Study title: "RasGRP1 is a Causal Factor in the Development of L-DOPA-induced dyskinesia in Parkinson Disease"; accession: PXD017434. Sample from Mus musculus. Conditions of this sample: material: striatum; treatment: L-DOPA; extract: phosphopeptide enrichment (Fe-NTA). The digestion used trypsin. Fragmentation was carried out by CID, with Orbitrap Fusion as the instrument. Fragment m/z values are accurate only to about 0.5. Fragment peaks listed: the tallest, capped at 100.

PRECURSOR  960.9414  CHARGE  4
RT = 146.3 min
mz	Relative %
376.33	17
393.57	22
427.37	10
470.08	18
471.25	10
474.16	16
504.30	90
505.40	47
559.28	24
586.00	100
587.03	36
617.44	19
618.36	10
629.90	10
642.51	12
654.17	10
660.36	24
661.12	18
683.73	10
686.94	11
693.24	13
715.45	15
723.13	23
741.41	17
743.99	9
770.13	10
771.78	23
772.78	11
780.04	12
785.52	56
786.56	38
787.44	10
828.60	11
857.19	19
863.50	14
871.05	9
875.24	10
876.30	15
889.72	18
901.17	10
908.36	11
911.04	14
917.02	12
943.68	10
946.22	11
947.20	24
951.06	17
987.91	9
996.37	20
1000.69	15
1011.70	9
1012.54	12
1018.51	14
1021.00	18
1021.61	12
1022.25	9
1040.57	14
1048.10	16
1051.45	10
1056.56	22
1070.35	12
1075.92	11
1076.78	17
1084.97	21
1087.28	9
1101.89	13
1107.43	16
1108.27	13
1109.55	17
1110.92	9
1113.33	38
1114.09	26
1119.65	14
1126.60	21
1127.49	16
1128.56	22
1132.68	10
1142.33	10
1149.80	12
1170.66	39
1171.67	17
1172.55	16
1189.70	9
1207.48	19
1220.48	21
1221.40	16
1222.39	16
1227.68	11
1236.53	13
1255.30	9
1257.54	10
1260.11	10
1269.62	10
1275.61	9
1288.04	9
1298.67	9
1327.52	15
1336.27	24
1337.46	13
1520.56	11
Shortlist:
#1 (+42.01)-AESSAATQS(+79.97)PSVSSSSSGAEPSALGGGGGSPGAC(+57.02)PALGAK(+229.16), doubtful, 35%
#2 (+42.01)-AESSAATQSPS(+79.97)VSSSSSGAEPSALGGGGGSPGAC(+57.02)PALGAK(+229.16), doubtful, 15%
#3 (+42.01)-AESSAATQSPSVSSS(+79.97)SSGAEPSALGGGGGSPGAC(+57.02)PALGAK(+229.16), doubtful, 5%
#4 (+42.01)-AESSAATQSPSVS(+79.97)SSSSGAEPSALGGGGGSPGAC(+57.02)PALGAK(+229.16), doubtful, 5%
#5 something else, tentative, 40%
Neutral mass: 3839.736 Da
Peak labels under the best match: 376.33 y1 | 504.30 y3 | 559.28 b6 | 586.00 y10^2+ | 617.44 y4 | 618.36 y4 isotope | 660.36 b7 | 785.52 y6 | 917.02 b20-H3PO4^2+ | 1021.00 y21^2+ | 1128.56 y24^2+ | 1170.66 y10 | 1220.48 b12-H2O | 1221.40 b12-H2O isotope | 1336.27 b30^2+